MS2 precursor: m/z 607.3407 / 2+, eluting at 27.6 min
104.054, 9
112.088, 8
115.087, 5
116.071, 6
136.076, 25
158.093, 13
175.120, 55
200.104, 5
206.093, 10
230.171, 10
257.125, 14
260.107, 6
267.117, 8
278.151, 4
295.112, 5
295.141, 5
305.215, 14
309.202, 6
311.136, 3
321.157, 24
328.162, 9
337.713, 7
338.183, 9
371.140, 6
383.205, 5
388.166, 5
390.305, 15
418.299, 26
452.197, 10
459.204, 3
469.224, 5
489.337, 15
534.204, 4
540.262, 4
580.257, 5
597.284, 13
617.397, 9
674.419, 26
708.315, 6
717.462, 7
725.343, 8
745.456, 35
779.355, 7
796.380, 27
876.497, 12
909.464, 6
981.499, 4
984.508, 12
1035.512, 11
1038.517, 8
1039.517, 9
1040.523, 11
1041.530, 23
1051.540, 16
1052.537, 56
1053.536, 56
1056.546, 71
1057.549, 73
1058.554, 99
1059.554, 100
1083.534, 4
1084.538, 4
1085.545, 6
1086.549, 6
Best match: [TMTpro]-IAQGAMYR
Estimated confidence: almost certain
Mods: a TMTpro tag on the N-terminus
Bonds covered: 7 of 7
Observed mass: 1212.667 Da
Residues the ladder does not order: none
Labelled peaks: 104.054 = M immonium, 112.088 = R-17 immonium, 136.076 = Y immonium, 158.093 = y1-17, 175.120 = y1, 257.125 = internal-AQG, 260.107 = internal-GAM, 305.215 = cleaved tag, 321.157 = y2-17, 328.162 = internal-AQGA, 338.183 = y2, 388.166 = internal-QGAM, 390.305 = a1, 418.299 = b1, 452.197 = y3-17, 469.224 = y3, 489.337 = b2, 540.262 = y4, 580.257 = y5-17, 597.284 = y5, 617.397 = b3, 674.419 = b4, 708.315 = y6-17, 717.462 = a5, 725.343 = y6, 745.456 = b5, 779.355 = y7-17, 796.380 = y7, 876.497 = b6

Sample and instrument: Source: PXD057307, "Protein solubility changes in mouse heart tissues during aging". In terms of species, the sample is from Mus musculus. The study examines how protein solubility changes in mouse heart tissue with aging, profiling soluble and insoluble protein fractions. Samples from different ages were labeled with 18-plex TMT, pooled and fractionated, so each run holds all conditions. Proteins were cut into peptides with trypsin. Instrument: Q Exactive HF (fragmentation by HCD).